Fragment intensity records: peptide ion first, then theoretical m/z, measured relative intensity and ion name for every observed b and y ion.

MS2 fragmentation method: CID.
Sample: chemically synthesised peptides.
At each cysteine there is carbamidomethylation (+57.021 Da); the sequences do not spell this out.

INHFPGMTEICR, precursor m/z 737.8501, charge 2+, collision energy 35
365.193 13 b3
399.192 2 b7^2
448.234 2 y3
512.262 27 b4
555.757 4 y9^2
624.287 32 y10^2
666.336 1 b6
678.324 3 y5
681.308 5 y11^2
797.376 2 b7
866.386 3 y7
963.439 100 y8
1110.507 17 y9
1247.566 1 y10

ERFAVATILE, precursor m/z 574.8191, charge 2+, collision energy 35
261.145 28 y2
286.151 2 b2
374.229 6 y3
388.208 2 b7^2
433.219 2 b3
444.751 45 b8^2
475.276 12 y4
501.293 100 b9^2
504.257 8 b4
510.298 4 y9^2
546.313 67 y5
603.325 17 b5
645.382 4 y6
674.362 12 b6
716.419 3 y7
775.410 15 b7
863.487 2 y8
888.494 69 b8
1001.578 20 b9

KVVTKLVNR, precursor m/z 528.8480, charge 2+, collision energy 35
175.119 16 y1
214.647 4 b4^2
228.171 8 b2
289.162 7 y2
315.208 5 y5^2
327.239 12 b3
365.732 11 y6^2
384.771 3 b7^2
388.230 22 y3
415.266 38 y7^2
428.287 8 b4
441.792 5 b8^2
464.801 100 y8^2
501.314 53 y4
556.382 16 b5
629.409 29 y5
669.466 7 b6
730.457 59 y6
768.534 4 b7
829.525 71 y7
882.577 7 b8
928.594 16 y8